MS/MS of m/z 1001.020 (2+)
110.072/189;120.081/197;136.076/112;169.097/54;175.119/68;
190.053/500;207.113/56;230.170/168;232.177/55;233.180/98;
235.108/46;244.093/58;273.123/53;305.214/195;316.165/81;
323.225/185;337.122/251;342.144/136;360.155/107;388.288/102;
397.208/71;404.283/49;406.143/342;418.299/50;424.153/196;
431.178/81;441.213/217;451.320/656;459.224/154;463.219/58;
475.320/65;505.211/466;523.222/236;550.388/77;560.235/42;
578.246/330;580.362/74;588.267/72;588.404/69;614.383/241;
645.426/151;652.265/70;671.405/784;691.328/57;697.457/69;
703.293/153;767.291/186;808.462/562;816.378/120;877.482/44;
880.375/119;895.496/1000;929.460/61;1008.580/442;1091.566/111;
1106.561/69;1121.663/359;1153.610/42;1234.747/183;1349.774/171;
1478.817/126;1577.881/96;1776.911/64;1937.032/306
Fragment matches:
ion	m/z
y1 +K[+304.2071]	451.320
y2 +Y	614.383
y3 +G	671.405
y4 +H	808.462
y5 +S	895.496
y6 +I	1008.580
y7 +L	1121.663
y8 +L	1234.747
y9 +D	1349.774
y10 +E	1478.817
y11 +V	1577.881
b1 +[+42.0106]-M[+15.9949]	190.053
b2 +F	337.122
b3 +S	424.153
b4 +V	523.222
b5 +E	652.265
b6 +D	767.291
b7 +L	880.375
y5-H2O	877.482
b2-CH4SO	273.123
b3-CH4SO	360.155
b3-H2O	406.143
b4-CH4SO	459.224
b4-H2O	505.211
b5-CH4SO	588.267
b6-CH4SO	703.293
b7-CH4SO	816.378
b8-CH4SO	929.460
int FS-CO	207.113
int FS	235.108
int SVED	431.178
int FSVE	463.219
Imm-H	110.072
Imm-F	120.081
Imm-Y	136.076
cleaved tag	305.214
Rank 1: [+42.0106]-M[+15.9949]FSVEDLLISHGYK[+304.2071]
Match confidence: 0.99
Matched intensity: 75%
Bond coverage: 13 of 13
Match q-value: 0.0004
Source protein: Junctional protein associated with coronary artery disease isoform X1 (JCAD, A0A9F5IUJ3)
Location: 1-14
Organism: Python bivittatus
Neutral mass: 2000.025 Da

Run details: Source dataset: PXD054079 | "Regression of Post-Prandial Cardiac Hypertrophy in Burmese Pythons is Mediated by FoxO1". The sample analysed here came from Python bivittatus. Recorded for this sample: material: heart ventricle tissue; mixed: pooled feeding timepoints (TMT multiplex). Cleavage enzyme: trypsin. Acquired on Q Exactive HF-X. Fragment peaks have been charge-reduced to 1+ wherever their charge could be determined.